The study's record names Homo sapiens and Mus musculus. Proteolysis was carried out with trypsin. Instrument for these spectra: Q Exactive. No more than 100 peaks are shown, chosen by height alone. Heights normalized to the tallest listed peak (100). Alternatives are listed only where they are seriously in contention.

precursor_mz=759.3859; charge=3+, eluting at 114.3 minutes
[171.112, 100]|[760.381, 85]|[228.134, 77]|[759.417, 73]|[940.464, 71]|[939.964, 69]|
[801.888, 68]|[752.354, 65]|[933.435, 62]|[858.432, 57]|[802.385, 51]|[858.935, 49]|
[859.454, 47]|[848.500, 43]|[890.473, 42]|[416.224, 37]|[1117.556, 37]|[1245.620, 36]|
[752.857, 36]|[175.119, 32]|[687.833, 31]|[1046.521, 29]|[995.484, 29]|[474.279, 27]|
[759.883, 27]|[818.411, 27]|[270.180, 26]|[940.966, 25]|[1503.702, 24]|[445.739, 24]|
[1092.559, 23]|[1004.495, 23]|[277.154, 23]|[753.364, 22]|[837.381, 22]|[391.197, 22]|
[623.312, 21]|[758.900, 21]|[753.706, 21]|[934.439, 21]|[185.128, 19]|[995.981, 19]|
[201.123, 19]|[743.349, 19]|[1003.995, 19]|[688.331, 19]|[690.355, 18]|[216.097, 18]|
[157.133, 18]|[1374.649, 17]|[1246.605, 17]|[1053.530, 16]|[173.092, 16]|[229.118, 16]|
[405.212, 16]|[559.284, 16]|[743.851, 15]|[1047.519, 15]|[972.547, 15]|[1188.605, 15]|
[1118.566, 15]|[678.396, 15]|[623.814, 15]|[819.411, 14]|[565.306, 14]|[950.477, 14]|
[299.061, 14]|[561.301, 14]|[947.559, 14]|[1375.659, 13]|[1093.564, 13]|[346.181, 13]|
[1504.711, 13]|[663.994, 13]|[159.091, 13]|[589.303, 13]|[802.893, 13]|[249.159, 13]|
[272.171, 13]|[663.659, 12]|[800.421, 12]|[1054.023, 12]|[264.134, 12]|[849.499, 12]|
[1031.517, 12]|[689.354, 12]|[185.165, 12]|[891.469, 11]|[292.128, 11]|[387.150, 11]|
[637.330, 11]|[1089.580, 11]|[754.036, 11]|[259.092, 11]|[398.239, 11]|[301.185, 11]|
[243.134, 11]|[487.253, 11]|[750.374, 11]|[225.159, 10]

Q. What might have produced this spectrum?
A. AVVQYLVEEGAAIDQTDKNGR
Assignment confidence: very strong

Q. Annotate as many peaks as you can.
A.
  171.112 b2
  228.134 internal VQ
  940.464 y17^2 M+1
  939.964 y17^2
  801.888 y15^2
  752.354 y14^2
  933.435 y8
  858.432 y16^2
  802.385 y15^2 M+1
  858.935 y16^2 M+1
  1117.556 y10
  1245.620 y12
  752.857 y14^2 M+1
  175.119 y1
  687.833 y13^2
  1046.521 y9
  995.484 y18-NH3^2
  474.279 y4
  818.411 y7
  270.180 b3
  940.966 y17^2 M+2
  1503.702 y14
  1004.495 y18^2 M+1
  277.154 internal YL
  753.364 y14^2 M+2
  391.197 internal VQY
  623.312 y12^2
  934.439 y8 M+1
  185.128 internal AI
  995.981 y18-NH3^2 M+1
  201.123 internal VE-CO
  743.349 y14-H2O^2
  1003.995 y18^2
  688.331 y13^2 M+1
  690.355 y6
  157.133 internal AI-CO
  1374.649 y13
  1053.530 y19^2
  229.118 internal VE
  405.212 internal QYL
  559.284 y10^2
  743.851 y14-H2O^2 M+1
  1047.519 y9 M+1
  1188.605 y11
  1118.566 y10 M+1
  623.814 y12^2 M+1
  819.411 y7 M+1
  561.301 b5
  1375.659 y13 M+1
  346.181 y3
  1504.711 y14 M+1
  589.303 y5
  802.893 y15^2 M+2
  249.159 internal YL-CO
  1054.023 y19^2 M+1
  264.134 internal QY-CO
  292.128 internal QY
  387.150 internal EEGA
  259.092 internal EE
  398.239 b4

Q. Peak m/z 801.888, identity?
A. m/z 801.888 = y15^2; the last 15 residues (VEEGAAIDQTDKNGR), charge 2+.

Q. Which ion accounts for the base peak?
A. Peak at m/z 171.112, assigned b2: the first 2 residues (AV), charge 1+.

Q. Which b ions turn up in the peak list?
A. b2, b3, b4 and b5.